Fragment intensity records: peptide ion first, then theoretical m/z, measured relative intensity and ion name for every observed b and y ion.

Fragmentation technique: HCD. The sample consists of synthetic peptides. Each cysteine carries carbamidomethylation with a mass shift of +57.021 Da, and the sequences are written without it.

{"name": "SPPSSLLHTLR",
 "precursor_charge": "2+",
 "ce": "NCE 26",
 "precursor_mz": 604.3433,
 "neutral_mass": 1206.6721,
 "mzs": [175.119, 185.092, 282.145, 288.203, 369.177, 389.251, 463.775, 512.301, 526.310, 560.827, 639.394, 682.377, 752.478, 819.436, 839.510, 926.542, 1023.595],
 "intensities": [9, 34, 3, 7, 2, 6, 2, 40, 11, 56, 10, 2, 3, 3, 7, 12, 100],
 "ion": ["y(1)", "b(2)", "b(3)", "y(2)", "b(4)", "y(3)", "y(8)(2+)", "y(9)(2+)", "y(4)", "y(10)(2+)", "y(5)", "b(7)", "y(6)", "b(8)", "y(7)", "y(8)", "y(9)"]}

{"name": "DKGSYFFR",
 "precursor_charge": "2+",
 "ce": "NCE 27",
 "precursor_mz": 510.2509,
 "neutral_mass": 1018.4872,
 "mzs": [175.119, 244.129, 301.151, 322.187, 388.183, 452.737, 469.256, 551.246, 632.319, 698.314, 719.351, 776.373, 845.383],
 "intensities": [5, 14, 4, 2, 3, 30, 7, 1, 10, 1, 14, 100, 1],
 "ion": ["y(1)", "b(2)", "b(3)", "y(2)", "b(4)", "y(7)(2+)", "y(3)", "b(5)", "y(4)", "b(6)", "y(5)", "y(6)", "b(7)"]}

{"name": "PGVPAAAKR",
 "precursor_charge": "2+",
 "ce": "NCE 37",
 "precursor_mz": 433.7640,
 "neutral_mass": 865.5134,
 "mzs": [155.081, 175.119, 254.150, 303.214, 307.193, 351.203, 374.251, 422.240, 445.288, 493.277, 516.325, 564.314, 613.378, 692.409, 712.446, 769.468],
 "intensities": [29, 11, 30, 1, 3, 8, 1, 2, 3, 2, 5, 1, 32, 100, 1, 4],
 "ion": ["b(2)", "y(1)", "b(3)", "y(2)", "y(6)(2+)", "b(4)", "y(3)", "b(5)", "y(4)", "b(6)", "y(5)", "b(7)", "y(6)", "b(8)", "y(7)", "y(8)"]}

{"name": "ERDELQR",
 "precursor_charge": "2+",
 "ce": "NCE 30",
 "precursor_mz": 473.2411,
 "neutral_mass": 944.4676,
 "mzs": [175.119, 286.151, 303.178, 401.178, 408.720, 416.262, 530.221, 545.304, 643.305, 660.331, 771.363],
 "intensities": [52, 28, 10, 8, 100, 14, 27, 25, 33, 54, 30],
 "ion": ["y(1)", "b(2)", "y(2)", "b(3)", "y(6)(2+)", "y(3)", "b(4)", "y(4)", "b(5)", "y(5)", "b(6)"]}